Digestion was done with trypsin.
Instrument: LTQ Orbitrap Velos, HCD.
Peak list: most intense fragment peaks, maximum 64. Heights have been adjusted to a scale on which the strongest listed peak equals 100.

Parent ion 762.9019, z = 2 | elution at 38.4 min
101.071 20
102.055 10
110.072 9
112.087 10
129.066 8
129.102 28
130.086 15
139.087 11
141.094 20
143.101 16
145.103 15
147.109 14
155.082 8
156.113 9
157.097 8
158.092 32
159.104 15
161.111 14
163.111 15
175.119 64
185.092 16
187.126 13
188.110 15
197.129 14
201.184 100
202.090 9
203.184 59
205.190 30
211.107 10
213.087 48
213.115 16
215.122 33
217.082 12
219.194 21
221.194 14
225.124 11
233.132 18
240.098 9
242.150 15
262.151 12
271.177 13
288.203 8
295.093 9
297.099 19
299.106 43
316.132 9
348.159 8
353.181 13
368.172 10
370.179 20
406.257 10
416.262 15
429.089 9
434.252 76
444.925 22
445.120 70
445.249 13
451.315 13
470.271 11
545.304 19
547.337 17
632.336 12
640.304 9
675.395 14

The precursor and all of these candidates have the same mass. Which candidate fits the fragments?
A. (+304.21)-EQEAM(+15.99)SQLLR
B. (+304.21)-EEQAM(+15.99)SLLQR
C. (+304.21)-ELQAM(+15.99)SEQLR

C
Totals of matched b and y ions: 3 for A, 3 for B and 8 for C.

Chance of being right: 99%
Annotated peaks:
101.071,immonium Q
102.055,immonium E
112.087,immonium R-NH3
158.092,y1-NH3
175.119,y1
271.177,y2-NH3
288.203,y2
406.257,a1
416.262,y3
434.252,b1
545.304,y4
547.337,b2
632.336,y5
675.395,b3